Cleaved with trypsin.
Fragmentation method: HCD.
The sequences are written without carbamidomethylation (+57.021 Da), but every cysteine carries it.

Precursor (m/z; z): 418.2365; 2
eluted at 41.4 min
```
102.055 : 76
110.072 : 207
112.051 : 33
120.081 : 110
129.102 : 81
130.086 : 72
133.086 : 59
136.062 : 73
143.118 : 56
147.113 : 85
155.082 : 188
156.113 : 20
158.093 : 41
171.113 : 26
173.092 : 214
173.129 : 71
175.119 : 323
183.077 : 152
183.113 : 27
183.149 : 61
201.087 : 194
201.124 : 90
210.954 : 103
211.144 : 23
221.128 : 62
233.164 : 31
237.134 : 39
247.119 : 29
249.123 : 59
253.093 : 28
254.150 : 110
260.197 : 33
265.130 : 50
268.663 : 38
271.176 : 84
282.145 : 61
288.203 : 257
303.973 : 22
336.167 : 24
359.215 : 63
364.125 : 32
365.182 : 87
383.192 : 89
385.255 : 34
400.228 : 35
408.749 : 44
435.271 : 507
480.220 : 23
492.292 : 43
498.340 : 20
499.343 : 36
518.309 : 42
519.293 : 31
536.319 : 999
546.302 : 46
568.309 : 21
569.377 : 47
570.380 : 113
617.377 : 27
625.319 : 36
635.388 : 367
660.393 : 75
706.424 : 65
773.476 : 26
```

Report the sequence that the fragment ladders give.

Neutral mass 834.458 Da (precursor m/z 418.2365, 2+).

With water plus a proton (19.018) as the starting point, the y ladder from the C-terminus reads:
y1 175.119: +156.101 = R
y2 288.203: +113.084 = L/I
y3 435.271: +147.068 = F
y4 536.319: +101.048 = T
y5 635.388: +99.069 = V
y6 706.424: +71.036 = A
Final y -> MH+: 129.04 = E

The matched peptide reads EAVTFLR and has a calculated mass of 834.460 Da. Telling L from I takes more than these masses.

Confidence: almost certain, 99%
Annotation:
| m/z | ion |
|---|---|
| 175.119 | y1 |
| 288.203 | y2 |
| 435.271 | y3 |
| 536.319 | y4 |
| 268.663 | y4²⁺ |
| 635.388 | y5 |
| 706.424 | y6 |
| 201.087 | b2 |
| 158.093 | y1-NH3 |
| 271.176 | y2-NH3 |
| 518.309 | y4-H2O |
| 519.293 | y4-NH3 |
| 617.377 | y5-H2O |
| 183.077 | b2-H2O |
| 282.145 | b3-H2O |
| 383.192 | b4-H2O |
| 102.055 | a1 |
| 173.092 | a2 |
| 143.118 | int AV-CO |
| 171.113 | int AV |
| 173.129 | int VT-CO |
| 183.113 | int VT-H2O |
| 201.124 | int VT |
| 221.128 | int TF-CO |
| 249.123 | int TF |
| 120.081 | Imm-F |